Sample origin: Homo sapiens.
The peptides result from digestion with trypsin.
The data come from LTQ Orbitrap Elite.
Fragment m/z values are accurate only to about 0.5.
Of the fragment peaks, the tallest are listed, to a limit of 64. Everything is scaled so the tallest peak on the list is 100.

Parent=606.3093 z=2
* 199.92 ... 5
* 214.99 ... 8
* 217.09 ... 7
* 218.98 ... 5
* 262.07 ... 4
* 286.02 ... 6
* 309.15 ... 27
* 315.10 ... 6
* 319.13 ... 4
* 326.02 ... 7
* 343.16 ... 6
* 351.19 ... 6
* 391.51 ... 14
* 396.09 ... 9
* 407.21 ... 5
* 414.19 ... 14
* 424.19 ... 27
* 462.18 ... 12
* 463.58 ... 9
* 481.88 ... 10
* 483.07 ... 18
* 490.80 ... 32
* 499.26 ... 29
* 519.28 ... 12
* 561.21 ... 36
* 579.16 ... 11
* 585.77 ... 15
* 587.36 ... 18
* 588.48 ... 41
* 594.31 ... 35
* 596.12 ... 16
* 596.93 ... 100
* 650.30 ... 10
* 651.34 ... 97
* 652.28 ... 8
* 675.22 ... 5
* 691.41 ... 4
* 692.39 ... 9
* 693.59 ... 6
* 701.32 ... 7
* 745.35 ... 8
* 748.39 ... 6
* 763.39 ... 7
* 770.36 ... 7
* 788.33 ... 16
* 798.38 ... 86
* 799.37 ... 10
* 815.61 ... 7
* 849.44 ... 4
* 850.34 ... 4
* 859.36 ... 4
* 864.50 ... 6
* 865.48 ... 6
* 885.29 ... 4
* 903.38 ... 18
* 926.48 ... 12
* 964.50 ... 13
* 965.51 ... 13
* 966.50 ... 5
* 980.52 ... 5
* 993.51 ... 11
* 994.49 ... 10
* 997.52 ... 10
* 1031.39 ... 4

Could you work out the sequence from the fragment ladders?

With a charge of 2+, the precursor at m/z 606.3093 amounts to 1210.604 Da as a neutral molecule.

From a start of water plus a proton (19.018), the y ions read from the C-terminal end:
y? 309.15: +290.13 = an unread stretch
y? 424.19: +115.04 = D
y? 594.31: +170.12 = a gap that may be A + V, or G + L/I (this step gives no order)
y? 651.34: +57.03 = G
y? 798.38: +147.04 = F
y? 926.48: +128.10 = K/Q
y? 997.52: +71.04 = A
Remainder from the last y ion to MH+: 214.09 = a gap that may be D + V, or L/I + T (this step gives no order)

With a proton (1.007) as the starting point, the b ladder from the N-terminus reads:
b2 214.99: +213.98 = a gap that may be D + V, or L/I + T (this step gives no order)
b3 286.02: +71.03 = A
b4 414.19: +128.17 = K/Q
b5 561.21: +147.02 = F
b? 675.22: +114.01 = possibly N, or G + G
b? 788.33: +113.11 = L/I
b? 903.38: +115.05 = D
b? 1031.39: +128.01 = K/Q
Subtracting water and the last b ion from MH+: 162.21 = an unread stretch

Across the two ladders, b 675.22 to the complement of y 594.31: 56.91 = G

Putting the steps together: <213.98>A(K/Q)FGGLD(K/Q)<162.21>. This is not a full sequence. Any L could be I.

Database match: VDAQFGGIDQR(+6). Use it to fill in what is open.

The gap of 213.98 is VD, calculated 214.095.
The gap of 162.21 is R(+6), calculated 162.121.
Peptide mass: 1210.604 Da (calculated).

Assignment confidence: almost certain, 99%
Matched peaks:
- 214.99: b2+
- 286.02: b3+
- 309.15: y2+
- 396.09: b4-H2O+
- 407.21: y3-NH3+
- 414.19: b4+
- 424.19: y3+
- 499.26: y9++
- 519.28: y4-H2O+
- 561.21: b5+
- 594.31: y5+
- 596.93: prec-H2O++
- 651.34: y6+
- 652.28: y6+ 13C
- 675.22: b7+
- 770.36: b8-H2O+
- 788.33: b8+
- 798.38: y7+
- 799.37: y7+ 13C
- 885.29: b9-H2O+
- 903.38: b9+
- 926.48: y8+
- 980.52: y9-NH3+
- 997.52: y9+
- 1031.39: b10+